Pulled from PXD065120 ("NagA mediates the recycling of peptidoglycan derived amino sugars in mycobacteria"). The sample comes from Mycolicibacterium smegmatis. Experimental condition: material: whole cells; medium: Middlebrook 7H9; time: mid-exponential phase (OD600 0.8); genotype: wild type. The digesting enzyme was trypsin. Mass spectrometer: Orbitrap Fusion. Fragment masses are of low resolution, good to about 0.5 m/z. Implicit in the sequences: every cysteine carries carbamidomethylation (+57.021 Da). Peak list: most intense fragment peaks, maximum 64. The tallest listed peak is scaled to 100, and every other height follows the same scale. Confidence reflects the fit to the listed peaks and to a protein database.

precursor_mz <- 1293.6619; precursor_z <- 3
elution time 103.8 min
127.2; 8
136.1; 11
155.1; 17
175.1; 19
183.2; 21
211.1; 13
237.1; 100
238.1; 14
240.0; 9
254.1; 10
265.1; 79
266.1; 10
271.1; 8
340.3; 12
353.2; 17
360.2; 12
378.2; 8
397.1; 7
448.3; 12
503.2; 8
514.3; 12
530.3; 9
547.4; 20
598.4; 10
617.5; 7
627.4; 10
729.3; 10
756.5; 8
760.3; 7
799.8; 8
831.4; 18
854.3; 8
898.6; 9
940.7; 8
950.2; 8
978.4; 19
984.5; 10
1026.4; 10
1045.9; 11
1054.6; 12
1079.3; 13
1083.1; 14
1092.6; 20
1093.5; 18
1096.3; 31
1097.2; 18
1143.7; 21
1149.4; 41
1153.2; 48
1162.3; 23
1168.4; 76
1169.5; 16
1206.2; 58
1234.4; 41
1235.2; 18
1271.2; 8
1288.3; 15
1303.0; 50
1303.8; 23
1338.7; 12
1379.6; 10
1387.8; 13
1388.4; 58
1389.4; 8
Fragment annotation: 175.1 y1 +R, 448.3 y4 +TTA, 547.4 y5 +V, 760.3 y7 +NV, 831.4 y8 +A, 978.4 y9 +F, 1092.6 y10 +N, 1338.7 y12 +FV, 854.3 y16²⁺, 1096.3 y20²⁺, 1234.4 y22²⁺ +YL, 1303.0 y23²⁺ +H, 1387.8 y25²⁺ +GL, 1149.4 y31³⁺, 1168.4 y32³⁺ +G, 265.1 b2 +TY, 378.2 b3 +L, 1271.2 b23²⁺, 530.3 y5-NH3, 360.2 b3-H2O, 514.3 b5-H2O, 627.4 b6-H2O, 756.5 b7-H2O, 237.1 a2, 617.5 a6, 136.1 immonium Y
Sequence: TYLGPIESEDGLHYLRPETAQGIFVNFANVVTTAR
ID confidence: 0.90
Matched intensity: 51% | Backbone bonds with an ion: 16 of 34 | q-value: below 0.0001 | Protein match: Glycine--tRNA ligase (glyS, A0R0R9) | Protein positions: 146-180 | Observed mass: 3877.964 Da